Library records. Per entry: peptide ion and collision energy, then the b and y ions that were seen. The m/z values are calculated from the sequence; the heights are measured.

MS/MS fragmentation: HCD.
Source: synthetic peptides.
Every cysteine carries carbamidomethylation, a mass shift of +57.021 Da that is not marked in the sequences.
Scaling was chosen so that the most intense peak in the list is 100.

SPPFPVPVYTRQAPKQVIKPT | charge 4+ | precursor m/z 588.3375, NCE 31
[120.066,9] <y1>
[185.092,60] <b2>
[217.118,30] <y2>
[282.145,13] <b3>
[345.213,14] <y3>
[429.213,10] <b4>
[455.790,1] <y8^2+>
[458.297,4] <y4>
[526.266,3] <b5>
[557.366,4] <y5>
[576.005,62] <y15^3+>
[609.028,4] <y16^3+>
[625.334,3] <b6>
[641.379,53] <y17^3+>
[685.424,4] <y6>
[690.402,21] <y18^3+>
[722.753,24] <y19^3+>
[755.104,2] <y20^3+>
[765.444,5] <y13^2+>
[814.978,2] <y14^2+>
[863.504,100] <y15^2+>
[910.572,2] <y8>
[913.038,6] <y16^2+>
[961.565,98] <y17^2+>
[1035.099,5] <y18^2+>

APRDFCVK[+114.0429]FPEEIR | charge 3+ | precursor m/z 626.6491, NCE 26
[175.119,3] <y1>
[288.203,6] <y2>
[322.174,16] <y5^2+>
[374.166,3] <b6^2+>
[395.708,11] <y6^2+>
[417.246,4] <y3>
[440.225,5] <b4>
[516.777,13] <y7^2+>
[544.769,32] <b8^2+>
[546.288,6] <y4>
[566.311,4] <y8^2+>
[587.294,4] <b5>
[618.303,35] <b9^2+>
[643.341,100] <y5>
[646.327,2] <y9^2+>
[747.324,12] <b6>
[790.409,57] <y6>
[795.872,3] <b12^2+>
[846.393,40] <b7>
[855.425,2] <y12^2+>
[1032.547,15] <y7>
[1088.531,8] <b8>
[1131.616,3] <y8>
[1235.599,7] <b9>

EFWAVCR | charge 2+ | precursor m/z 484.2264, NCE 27
[175.119,6] <y1>
[277.118,10] <b2>
[335.150,35] <y2>
[346.171,15] <y5^2+>
[419.705,2] <y6^2+>
[434.218,57] <y3>
[463.198,2] <b3>
[505.255,100] <y4>
[534.235,2] <b4>
[691.334,72] <y5>
[838.403,2] <y6>